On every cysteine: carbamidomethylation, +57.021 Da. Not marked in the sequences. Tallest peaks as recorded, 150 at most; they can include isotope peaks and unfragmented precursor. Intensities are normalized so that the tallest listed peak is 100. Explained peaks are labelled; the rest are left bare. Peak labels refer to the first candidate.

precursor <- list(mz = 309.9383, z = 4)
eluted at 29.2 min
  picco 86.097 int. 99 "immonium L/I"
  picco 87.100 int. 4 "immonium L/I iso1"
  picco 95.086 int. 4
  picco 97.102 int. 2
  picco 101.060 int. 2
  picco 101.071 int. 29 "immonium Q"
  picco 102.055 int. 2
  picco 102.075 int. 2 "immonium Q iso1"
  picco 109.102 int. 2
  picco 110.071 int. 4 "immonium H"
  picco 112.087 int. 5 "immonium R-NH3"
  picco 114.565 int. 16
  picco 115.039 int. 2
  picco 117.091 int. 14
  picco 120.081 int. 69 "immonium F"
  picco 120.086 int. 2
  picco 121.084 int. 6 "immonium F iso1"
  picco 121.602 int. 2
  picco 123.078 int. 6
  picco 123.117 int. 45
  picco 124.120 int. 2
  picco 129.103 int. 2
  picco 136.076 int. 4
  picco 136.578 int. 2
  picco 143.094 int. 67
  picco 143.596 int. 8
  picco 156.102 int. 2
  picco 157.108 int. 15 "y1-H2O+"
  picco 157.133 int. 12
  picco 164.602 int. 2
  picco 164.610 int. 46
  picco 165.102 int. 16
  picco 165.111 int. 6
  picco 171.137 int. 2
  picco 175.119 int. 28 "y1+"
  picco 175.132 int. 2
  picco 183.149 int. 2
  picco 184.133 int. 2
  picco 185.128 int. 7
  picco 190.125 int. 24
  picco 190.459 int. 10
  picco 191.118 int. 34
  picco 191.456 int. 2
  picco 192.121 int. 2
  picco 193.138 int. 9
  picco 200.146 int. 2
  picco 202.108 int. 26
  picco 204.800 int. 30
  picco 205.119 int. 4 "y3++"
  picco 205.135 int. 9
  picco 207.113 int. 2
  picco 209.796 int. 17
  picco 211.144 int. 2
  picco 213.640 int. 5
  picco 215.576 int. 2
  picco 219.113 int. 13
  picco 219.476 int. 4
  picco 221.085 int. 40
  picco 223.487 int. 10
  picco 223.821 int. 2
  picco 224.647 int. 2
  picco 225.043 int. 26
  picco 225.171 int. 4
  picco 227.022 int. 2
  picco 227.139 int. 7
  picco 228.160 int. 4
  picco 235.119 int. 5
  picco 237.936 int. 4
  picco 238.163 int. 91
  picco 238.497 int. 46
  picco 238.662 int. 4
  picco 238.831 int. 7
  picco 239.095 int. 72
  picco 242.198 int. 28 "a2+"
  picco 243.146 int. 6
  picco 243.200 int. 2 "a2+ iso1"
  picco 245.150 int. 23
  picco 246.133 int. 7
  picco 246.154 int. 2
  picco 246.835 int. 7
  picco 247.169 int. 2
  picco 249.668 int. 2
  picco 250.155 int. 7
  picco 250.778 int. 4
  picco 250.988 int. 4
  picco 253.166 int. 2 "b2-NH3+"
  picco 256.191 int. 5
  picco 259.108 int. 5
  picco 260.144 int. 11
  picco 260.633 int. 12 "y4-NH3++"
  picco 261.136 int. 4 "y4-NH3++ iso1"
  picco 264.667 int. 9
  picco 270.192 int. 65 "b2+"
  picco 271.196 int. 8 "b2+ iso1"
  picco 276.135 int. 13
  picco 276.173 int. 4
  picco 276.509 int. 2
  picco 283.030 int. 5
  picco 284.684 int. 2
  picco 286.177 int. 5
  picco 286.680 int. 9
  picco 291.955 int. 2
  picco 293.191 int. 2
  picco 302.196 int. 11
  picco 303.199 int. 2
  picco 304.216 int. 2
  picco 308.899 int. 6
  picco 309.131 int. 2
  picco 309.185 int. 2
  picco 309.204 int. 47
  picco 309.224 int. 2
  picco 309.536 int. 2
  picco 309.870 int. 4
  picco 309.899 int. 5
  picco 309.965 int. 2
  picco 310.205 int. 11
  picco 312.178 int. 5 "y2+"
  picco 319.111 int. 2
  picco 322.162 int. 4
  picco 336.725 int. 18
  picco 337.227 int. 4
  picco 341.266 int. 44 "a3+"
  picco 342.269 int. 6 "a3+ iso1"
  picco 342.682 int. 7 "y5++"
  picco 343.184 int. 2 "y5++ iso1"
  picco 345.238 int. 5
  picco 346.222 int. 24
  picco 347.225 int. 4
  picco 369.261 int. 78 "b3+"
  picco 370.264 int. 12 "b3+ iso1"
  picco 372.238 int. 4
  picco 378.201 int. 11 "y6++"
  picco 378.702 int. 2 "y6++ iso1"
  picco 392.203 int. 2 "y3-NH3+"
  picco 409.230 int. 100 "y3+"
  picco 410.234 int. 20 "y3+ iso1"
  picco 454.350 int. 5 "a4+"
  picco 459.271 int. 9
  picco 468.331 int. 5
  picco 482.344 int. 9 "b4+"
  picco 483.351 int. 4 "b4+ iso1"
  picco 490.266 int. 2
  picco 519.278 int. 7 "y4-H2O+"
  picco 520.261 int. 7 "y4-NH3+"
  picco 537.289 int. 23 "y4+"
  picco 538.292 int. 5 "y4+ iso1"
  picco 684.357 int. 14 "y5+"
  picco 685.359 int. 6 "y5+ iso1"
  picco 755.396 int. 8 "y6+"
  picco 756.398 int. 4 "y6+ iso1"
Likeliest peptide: RLVLAFQPHR
Confidence: near certain, 99%
Modifications: none
Chemical formula: C57H93N19O12
Error: -0.8 ppm
Explained intensity: 41%
Cleavages seen: 8 of 9
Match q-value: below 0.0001
Protein: UDP-N-acetylmuramate--L-alanine ligase (murC, Q0K6M5)
Protein positions: 361-370
Neutral mass: 1235.724 Da
Residues whose order the peaks leave open: R1-L2

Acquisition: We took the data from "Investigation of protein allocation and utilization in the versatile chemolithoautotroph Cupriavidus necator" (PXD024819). Species sampled: Cupriavidus necator H16. The sample: strain: H16 (DSM 428); genome: GCA_000009285.2; material: whole cells; setting: chemostat steady state; medium: minimal medium, ammonium limitation (fructose carbon source); dilution rate: 0.20 per hour. Cleaved with trypsin. Instrument: Q Exactive HF (fragmentation by HCD).